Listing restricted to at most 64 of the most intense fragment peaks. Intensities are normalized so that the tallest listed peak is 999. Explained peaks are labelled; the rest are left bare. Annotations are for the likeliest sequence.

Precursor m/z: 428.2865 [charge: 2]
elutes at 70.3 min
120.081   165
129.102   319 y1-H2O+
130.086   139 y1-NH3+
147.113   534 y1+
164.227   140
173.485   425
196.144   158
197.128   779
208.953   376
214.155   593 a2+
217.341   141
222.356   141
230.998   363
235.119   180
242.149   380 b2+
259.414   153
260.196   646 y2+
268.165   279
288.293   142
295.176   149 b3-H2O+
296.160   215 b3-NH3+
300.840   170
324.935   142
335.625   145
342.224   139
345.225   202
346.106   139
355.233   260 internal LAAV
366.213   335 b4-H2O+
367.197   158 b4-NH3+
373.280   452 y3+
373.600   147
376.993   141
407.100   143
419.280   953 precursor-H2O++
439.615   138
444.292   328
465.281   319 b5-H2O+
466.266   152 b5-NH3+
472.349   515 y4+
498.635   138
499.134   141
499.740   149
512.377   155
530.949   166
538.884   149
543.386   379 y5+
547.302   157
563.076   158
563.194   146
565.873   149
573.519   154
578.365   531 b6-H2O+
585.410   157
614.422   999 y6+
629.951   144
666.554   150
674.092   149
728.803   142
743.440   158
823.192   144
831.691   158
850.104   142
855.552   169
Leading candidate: QLAAVILK (99%)
Chemical formula: C40H74N10O10
Precursor mass error: -0.6 ppm
Share of listed intensity explained: 49%
Bonds covered: 6 of 7
Source protein: Importin N-terminal domain-containing protein (CHLRE_08g377450v5, A0A2K3DHS6)
Protein's organism: Chlamydomonas reinhardtii
Neutral mass: 854.558 Da

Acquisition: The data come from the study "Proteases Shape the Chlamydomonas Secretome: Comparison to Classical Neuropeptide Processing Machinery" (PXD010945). Source organism: Chlamydomonas reinhardtii. Proteins were subjected to digestion with trypsin. Instrument of acquisition: Orbitrap Fusion.